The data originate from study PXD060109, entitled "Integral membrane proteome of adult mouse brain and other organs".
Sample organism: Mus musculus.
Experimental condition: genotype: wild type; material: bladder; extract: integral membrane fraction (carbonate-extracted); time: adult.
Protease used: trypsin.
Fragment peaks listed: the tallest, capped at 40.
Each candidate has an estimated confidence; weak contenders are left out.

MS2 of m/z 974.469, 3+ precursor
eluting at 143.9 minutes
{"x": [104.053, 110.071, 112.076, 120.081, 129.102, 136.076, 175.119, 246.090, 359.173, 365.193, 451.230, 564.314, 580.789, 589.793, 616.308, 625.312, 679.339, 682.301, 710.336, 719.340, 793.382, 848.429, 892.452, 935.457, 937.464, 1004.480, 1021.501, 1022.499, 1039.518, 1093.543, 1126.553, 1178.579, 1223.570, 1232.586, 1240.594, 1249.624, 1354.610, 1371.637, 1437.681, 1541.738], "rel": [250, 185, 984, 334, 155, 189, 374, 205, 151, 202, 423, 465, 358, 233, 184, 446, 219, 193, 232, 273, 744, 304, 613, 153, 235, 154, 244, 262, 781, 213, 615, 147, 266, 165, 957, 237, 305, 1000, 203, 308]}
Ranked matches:
1. QVHPDTGISSK[Formyl]AMGIMNSFVNDIFER (good, 90%)
PTMs: formylation on K11 | Elemental formula: C126H197N35O41S2 | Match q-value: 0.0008 | Observed mass: 2920.385 Da | Residues whose order the peaks leave open: Q1-H3, P4-I8, F24-E25
Fragment matches:
ion	m/z
imm M	104.053
imm H	110.071
imm F	120.081
y1+	175.119
internal MN	246.090
b7-H2O++	359.173
b3+	365.193
y3+	451.230
y4+	564.314
b11-H2O++	580.789
b11++	589.793
b12-H2O++	616.308
b12++	625.312
y5+	679.339
b14-H2O++	710.336
b14++	719.340
y6+	793.382
b8+	848.429
y7+	892.452
b9+	935.457
b10-H2O+	1004.480
y8-H2O+	1021.501
b10+	1022.499
y8+	1039.518
y9+	1126.553
b11+	1178.579
y10-NH3+	1223.570
b12-NH3+	1232.586
y10+	1240.594
b12+	1249.624
y11-NH3+	1354.610
y11+	1371.637
b14+	1437.681
y13+	1541.738